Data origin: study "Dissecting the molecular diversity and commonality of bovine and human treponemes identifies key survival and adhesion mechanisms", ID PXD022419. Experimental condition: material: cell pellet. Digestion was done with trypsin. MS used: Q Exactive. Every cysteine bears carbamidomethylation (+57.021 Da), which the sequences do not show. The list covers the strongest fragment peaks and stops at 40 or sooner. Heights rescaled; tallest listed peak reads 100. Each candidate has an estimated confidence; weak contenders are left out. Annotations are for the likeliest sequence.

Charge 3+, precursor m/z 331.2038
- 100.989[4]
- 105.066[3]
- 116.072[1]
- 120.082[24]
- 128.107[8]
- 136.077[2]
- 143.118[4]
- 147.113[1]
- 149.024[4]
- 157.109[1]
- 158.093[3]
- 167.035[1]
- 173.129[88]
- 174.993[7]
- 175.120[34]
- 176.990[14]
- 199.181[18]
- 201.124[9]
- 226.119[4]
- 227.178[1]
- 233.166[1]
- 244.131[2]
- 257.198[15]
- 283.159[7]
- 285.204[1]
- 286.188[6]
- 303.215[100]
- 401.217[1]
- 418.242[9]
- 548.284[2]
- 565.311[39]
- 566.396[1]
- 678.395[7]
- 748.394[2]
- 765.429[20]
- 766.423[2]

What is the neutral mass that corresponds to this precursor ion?
Evaluating 3 × (m/z − 1.00728) gives 990.590 Da.

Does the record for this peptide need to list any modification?
No modifications to list.

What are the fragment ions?
  175.120 y1 +R
  303.215 y2 +K
  418.242 y3 +D
  565.311 y4 +F
  283.159 y4(2+)
  678.395 y5 +I
  765.429 y6 +S
  227.178 b2 +LI
  157.109 y1-18
  158.093 y1-17
  285.204 y2-18
  286.188 y2-17
  401.217 y3-17
  548.284 y4-17
  199.181 a2
  173.129 int IS-28
  201.124 int IS
  244.131 int DK
  120.082 imm(F)

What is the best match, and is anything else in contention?
LISIFDKR, 99%

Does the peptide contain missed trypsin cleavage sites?
It contains 1, located after K7.

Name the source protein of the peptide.
Polysaccharide deacetylase (TPHV1_420004, A0A0B7GW43, Treponema phagedenis), residues 49 to 56 (other genes whose proteins hold it: 1).

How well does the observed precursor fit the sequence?
The mass error is +3.4 ppm, as the calculated m/z is 331.2027.